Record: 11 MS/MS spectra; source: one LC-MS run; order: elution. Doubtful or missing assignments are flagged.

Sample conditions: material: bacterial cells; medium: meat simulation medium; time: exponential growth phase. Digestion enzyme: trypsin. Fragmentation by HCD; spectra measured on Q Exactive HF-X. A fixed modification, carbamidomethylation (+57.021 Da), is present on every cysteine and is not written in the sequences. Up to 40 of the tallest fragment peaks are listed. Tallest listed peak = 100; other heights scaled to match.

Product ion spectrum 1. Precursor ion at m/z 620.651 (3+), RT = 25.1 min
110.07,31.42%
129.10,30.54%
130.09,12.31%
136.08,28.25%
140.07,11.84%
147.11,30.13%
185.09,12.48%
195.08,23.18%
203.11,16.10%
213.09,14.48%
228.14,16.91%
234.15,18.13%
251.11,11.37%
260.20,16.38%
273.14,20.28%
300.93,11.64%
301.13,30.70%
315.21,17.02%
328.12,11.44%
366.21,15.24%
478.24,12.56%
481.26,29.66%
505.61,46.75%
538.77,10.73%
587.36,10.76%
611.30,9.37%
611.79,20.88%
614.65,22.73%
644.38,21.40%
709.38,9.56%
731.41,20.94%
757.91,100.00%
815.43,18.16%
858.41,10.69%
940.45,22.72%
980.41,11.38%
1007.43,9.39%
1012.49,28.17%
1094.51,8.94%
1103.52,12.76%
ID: ETDPGIRGDTSSGGSKPAK
Match probability: 0.90
Protein: Elongation factor P (efp, A0AAW9K1X3)
Interpreted peaks: 757.91 [y16++], 505.61 [y16+++], 129.10 [y1-H2O], 147.11 [y1], 614.65 [prec-H2O+++], 644.38 [y7], 731.41 [y8], 815.43 [y17++], 315.21 [y3], 203.11 [a2], 366.21 [y8++], 213.09 [b2-H2O], 130.09 [y1-NH3], 328.12 [b3-H2O], 587.36 [y6], 709.38 [y15++]

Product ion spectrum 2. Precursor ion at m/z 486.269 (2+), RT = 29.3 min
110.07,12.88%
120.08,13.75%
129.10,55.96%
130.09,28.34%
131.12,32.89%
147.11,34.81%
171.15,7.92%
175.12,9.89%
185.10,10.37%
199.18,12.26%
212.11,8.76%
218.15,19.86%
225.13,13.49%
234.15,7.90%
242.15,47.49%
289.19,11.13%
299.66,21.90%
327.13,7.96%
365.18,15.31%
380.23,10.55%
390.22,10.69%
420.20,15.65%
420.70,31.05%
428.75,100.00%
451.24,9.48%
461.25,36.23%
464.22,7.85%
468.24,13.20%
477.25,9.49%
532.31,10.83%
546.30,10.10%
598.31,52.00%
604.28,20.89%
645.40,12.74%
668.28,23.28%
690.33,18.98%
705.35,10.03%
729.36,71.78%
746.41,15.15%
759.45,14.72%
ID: DPNLKDAAK
Match probability: 0.99
Interpreted peaks: 428.75 [y8++], 129.10 [y1-H2O], 147.11 [y1], 130.09 [y1-NH3], 218.15 [y2], 759.45 [y7], 645.40 [y6], 289.19 [y3], 532.31 [y5], 380.23 [y7++], 185.10 [a2], 327.13 [b3]

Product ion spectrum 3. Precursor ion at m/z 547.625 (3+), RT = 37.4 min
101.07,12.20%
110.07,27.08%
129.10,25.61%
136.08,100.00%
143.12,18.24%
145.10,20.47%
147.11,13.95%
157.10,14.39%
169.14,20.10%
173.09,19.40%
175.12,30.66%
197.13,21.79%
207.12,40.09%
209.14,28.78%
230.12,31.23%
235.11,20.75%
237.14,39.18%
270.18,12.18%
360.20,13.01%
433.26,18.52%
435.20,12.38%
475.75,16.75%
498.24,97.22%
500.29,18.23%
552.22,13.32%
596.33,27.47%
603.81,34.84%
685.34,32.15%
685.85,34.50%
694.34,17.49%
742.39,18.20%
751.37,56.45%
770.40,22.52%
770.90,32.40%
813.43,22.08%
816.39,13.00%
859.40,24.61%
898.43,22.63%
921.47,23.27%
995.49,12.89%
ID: VGLYAANHAQNPIDR with an M+2 precursor
Match probability: 0.99
Protein: Acetyltransferase (RAK27_12915, A0AAW9JVF7)
Interpreted peaks: 136.08 [imm(Y)], 603.81 [y11++], 685.85 [y12++ isotope], 770.90 [y14++ isotope], 685.34 [y12++], 175.12 [y1], 596.33 [y5-H2O], 110.07 [imm(H)], 129.10 [a2], 770.40 [y14++], 813.43 [y7], 500.29 [y4], 742.39 [y6], 475.75 [y8++], 157.10 [b2], 101.07 [imm(Q)], 270.18 [b3]

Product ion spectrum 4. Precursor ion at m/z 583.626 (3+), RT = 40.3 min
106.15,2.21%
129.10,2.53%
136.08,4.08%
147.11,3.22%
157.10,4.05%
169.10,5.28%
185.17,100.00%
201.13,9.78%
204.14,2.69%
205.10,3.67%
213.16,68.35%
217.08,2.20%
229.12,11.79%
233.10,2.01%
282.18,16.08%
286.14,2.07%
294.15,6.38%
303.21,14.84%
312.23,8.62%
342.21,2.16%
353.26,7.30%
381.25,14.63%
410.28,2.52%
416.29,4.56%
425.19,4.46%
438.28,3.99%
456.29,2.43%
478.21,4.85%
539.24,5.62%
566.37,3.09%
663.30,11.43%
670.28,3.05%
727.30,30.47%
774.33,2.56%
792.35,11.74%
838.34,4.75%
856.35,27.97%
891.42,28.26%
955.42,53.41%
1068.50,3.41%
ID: unidentified

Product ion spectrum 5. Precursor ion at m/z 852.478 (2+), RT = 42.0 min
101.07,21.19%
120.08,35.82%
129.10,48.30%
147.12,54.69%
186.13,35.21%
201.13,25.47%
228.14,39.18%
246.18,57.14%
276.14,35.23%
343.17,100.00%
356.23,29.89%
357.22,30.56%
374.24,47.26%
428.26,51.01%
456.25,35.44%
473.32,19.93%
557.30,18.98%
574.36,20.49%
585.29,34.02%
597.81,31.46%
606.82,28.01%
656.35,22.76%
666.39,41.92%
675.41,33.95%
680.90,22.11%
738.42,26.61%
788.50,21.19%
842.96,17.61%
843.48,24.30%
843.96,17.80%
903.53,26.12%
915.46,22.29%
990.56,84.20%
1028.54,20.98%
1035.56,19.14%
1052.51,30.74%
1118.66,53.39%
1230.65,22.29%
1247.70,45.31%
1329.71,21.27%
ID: AGVDIEKSDITTVQVK with an M+1 precursor
Match probability: 0.99
Protein: Phosphate/phosphite/phosphonate ABC transporter substrate-binding protein (RAK27_07230, A0AAW9JT57)
Interpreted peaks: 343.17 [b4], 990.56 [y9], 246.18 [y2], 147.12 [y1], 1118.66 [y10], 428.26 [a5], 129.10 [y1-H2O], 374.24 [y3], 1247.70 [y11], 228.14 [b3], 456.25 [b5], 585.29 [b6], 675.41 [y6], 357.22 [y3-NH3], 356.23 [y3-H2O], 606.82 [b12-H2O++], 738.42 [y13++], 903.53 [y8], 201.13 [internal TV], 656.35 [b13-H2O++], 915.46 [b9], 1230.65 [b12], 680.90 [y12++], 1329.71 [b13], 101.07 [a2], 788.50 [y7], 1028.54 [b10], 574.36 [y5], 473.32 [y4], 557.30 [a6], 842.96 [prec-H2O++]

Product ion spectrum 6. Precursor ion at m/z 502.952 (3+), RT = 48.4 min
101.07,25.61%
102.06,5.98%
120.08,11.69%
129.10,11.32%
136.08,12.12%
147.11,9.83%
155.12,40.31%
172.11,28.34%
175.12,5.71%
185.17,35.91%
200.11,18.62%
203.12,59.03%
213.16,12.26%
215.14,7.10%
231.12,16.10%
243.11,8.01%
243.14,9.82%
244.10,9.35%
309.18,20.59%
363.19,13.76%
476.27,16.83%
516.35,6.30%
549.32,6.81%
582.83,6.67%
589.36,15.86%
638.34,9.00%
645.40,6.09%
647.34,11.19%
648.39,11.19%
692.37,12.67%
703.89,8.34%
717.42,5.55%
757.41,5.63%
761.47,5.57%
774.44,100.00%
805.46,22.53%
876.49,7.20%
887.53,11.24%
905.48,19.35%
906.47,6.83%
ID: VLENYLEELKQK with an M+1 precursor
Match probability: 0.99
Interpreted peaks: 774.44 [y6], 185.17 [a2], 101.07 [imm(Q)], 213.16 [b2], 136.08 [imm(Y)], 129.10 [y1-H2O], 887.53 [y7], 647.34 [y10++], 147.11 [y1], 638.34 [y10-H2O++], 703.89 [y11++], 582.83 [y9++], 516.35 [y4], 645.40 [y5], 102.06 [imm(E)], 757.41 [y6-NH3]

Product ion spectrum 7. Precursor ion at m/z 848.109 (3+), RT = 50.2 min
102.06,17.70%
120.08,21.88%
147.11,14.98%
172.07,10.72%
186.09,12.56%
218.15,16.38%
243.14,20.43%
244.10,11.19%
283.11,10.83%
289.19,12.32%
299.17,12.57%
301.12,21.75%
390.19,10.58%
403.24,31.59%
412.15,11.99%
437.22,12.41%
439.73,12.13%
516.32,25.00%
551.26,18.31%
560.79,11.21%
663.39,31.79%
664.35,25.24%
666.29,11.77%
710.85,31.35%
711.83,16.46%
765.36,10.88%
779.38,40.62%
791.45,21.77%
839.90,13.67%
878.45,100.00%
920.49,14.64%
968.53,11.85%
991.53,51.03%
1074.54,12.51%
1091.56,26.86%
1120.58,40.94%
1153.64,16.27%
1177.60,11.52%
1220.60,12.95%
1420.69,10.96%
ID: not identified

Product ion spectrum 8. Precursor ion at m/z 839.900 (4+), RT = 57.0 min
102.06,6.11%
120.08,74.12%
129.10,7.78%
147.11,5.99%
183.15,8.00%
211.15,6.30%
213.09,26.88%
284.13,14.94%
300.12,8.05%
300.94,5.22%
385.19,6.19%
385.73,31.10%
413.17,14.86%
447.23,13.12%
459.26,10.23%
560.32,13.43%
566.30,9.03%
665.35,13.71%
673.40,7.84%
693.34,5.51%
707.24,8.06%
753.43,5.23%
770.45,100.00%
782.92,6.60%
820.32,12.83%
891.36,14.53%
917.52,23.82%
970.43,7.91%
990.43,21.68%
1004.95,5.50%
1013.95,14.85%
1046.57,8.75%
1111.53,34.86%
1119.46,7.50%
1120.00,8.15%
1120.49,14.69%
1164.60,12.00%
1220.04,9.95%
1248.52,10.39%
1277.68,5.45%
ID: CMDHYLAVEEKPDFGFSPDAEFPIINGEK with an M+1 precursor
Match probability: 0.99
Protein: Dipeptidase PepV (pepV, A0AAW9K5N3)
Interpreted peaks: 770.45 [y7], 120.08 [imm(F)], 385.73 [y7++], 213.09 [internal PD], 917.52 [y8], 990.43 [b8], 284.13 [internal PDA], 413.17 [internal PDAE], 1013.95 [b17++], 891.36 [b7], 665.35 [y12++], 447.23 [y4], 820.32 [b6], 1248.52 [b10], 459.26 [y8++], 1220.04 [b21++], 1046.57 [y9], 1120.00 [b19++], 707.24 [b5], 300.12 [internal SPD], 183.15 [internal PI-CO], 970.43 [b16++], 673.40 [y6], 129.10 [y1-H2O], 1119.46 [b9], 211.15 [internal PI], 102.06 [imm(E)], 147.11 [y1], 1004.95 [b17-H2O++], 753.43 [y7-NH3]

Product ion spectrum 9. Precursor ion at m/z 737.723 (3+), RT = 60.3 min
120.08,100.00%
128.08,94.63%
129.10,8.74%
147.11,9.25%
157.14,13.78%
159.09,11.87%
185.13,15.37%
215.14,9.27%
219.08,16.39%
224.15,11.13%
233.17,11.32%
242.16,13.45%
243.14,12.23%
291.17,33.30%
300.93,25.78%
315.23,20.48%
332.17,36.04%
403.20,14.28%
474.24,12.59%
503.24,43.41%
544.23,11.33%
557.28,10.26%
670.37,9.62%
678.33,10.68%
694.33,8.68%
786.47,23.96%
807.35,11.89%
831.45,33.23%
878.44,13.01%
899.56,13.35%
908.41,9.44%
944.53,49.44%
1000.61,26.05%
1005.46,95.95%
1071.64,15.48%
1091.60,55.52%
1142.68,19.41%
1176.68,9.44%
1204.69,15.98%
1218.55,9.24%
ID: VRELFEGIFIPTTEDWEK with an M+2 precursor
Match probability: 0.90
Protein: Ribonucleoside-diphosphate reductase (nrdE, A0AAW9JVT6)
Interpreted peaks: 120.08 [imm(F)], 1005.46 [y8], 1091.60 [b9], 944.53 [b8], 503.24 [y8++], 831.45 [b7], 1204.69 [b10], 243.14 [internal EL], 159.09 [imm(W)], 544.23 [internal PTTED], 908.41 [y7], 215.14 [internal EL-CO], 147.11 [y1], 129.10 [y1-H2O]

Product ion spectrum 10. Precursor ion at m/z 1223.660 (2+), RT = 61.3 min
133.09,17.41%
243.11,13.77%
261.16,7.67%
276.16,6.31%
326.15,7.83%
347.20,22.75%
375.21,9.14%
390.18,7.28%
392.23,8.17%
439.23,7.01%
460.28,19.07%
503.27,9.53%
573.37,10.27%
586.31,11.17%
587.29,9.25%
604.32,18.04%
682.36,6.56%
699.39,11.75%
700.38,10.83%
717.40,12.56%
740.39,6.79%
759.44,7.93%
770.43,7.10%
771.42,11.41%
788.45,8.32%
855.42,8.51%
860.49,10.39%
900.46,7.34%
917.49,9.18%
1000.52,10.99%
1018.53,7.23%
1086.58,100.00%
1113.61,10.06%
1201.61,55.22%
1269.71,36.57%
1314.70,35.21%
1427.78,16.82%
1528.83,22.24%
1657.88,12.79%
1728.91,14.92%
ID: LFNQTLAETLIDPETGEIIAEK with an M+1 precursor
Match probability: 0.99
Protein: DNA-directed RNA polymerase subunit beta (rpoB, A0AAW9JRT0)
Interpreted peaks: 1086.58 [y10], 1201.61 [y11], 1314.70 [y12], 347.20 [y3], 1528.83 [y14], 460.28 [y4], 604.32 [b5], 1427.78 [y13], 1728.91 [y16], 243.11 [internal NQ], 1657.88 [y15], 717.40 [b6], 699.39 [b6-H2O], 771.42 [b7-NH3], 586.31 [b5-H2O], 1000.52 [b9-H2O], 700.38 [b6-NH3], 860.49 [y8], 573.37 [y5], 1113.61 [b10-H2O], 503.27 [b4], 587.29 [b5-NH3], 917.49 [b8], 375.21 [b3], 788.45 [b7], 759.44 [y7], 261.16 [b2], 900.46 [b8-NH3], 390.18 [internal FNQ], 1018.53 [b9], 770.43 [b7-H2O], 276.16 [y2]

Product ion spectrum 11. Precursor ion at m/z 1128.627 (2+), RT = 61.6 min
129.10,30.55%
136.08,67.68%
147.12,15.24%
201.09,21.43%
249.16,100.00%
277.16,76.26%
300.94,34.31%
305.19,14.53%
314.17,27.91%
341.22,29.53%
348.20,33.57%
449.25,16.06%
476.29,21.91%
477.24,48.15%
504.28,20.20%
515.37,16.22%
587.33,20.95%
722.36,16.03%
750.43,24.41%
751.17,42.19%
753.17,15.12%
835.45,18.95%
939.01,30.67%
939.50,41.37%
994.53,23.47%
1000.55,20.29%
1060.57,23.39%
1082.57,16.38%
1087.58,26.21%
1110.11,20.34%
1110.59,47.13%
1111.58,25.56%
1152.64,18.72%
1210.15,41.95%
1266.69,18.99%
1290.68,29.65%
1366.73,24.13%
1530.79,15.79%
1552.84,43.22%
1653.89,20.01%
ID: LLNYVTPDIVHVMMN[Deamidated]GVIVK
Match probability: 0.35
Interpreted peaks: 136.08 [imm(Y)], 1552.84 [y14], 129.10 [y1-H2O], 341.22 [b3], 1111.58 [y10-NH3], 476.29 [a4], 504.28 [b4], 1653.89 [y15], 515.37 [y5], 147.12 [y1]